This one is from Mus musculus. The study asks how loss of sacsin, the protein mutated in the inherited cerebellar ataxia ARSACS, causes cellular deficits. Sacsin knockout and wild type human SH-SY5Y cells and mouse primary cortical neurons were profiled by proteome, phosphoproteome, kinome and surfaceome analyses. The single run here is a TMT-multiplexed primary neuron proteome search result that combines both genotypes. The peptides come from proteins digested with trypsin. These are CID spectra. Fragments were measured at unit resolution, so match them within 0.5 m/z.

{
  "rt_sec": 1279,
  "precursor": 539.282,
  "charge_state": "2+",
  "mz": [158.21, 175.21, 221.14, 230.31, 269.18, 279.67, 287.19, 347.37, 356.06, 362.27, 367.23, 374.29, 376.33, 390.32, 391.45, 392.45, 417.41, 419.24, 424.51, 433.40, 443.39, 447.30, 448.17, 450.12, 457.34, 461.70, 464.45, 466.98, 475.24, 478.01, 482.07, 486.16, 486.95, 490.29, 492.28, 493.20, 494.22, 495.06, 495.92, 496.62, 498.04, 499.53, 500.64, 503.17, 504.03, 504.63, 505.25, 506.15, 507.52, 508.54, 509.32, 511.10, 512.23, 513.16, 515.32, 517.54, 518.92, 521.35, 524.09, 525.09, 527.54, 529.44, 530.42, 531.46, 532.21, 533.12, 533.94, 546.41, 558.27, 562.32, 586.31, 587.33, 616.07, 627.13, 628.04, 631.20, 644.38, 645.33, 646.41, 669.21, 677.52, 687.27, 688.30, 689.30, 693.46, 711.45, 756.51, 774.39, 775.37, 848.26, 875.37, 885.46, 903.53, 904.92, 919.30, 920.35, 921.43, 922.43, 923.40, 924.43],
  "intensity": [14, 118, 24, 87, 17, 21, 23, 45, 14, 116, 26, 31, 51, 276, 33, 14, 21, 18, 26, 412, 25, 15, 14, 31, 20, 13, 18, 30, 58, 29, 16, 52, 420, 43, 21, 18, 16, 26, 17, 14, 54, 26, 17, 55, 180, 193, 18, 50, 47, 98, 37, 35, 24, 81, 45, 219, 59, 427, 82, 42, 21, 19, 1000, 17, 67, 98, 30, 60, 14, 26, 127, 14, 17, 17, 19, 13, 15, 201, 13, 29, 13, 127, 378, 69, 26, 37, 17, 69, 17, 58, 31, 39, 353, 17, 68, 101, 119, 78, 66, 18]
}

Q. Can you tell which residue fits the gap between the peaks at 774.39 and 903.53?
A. The residue mass of glutamate (E) is 129.04, which matches the gap of 129.14.

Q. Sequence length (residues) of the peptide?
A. 7 residues.

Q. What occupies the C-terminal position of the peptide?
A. Arginine, i.e. R.

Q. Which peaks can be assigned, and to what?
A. {"530.42": "p-H2O²⁺", "486.95": "b2", "688.30": "y6", "903.53": "b6", "390.32": "b1", "687.27": "b4", "586.31": "b3", "175.21": "y1", "362.27": "a1", "774.39": "b5", "689.30": "y6 isotope", "475.24": "y4-NH3", "885.46": "b6-H2O", "391.45": "b1 isotope", "492.28": "y4", "775.37": "b5 isotope", "587.33": "b3 isotope"}

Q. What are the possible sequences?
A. [+229.1629]-C[+57.0215]PVTSER
Confidence: strong, 90%

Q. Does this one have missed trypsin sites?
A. No, none.

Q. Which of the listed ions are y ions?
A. y1, y4 and y6.

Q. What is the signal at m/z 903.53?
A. Peak at m/z 903.53, assigned b6: the first 6 residues (CPVTSE), charge 1+.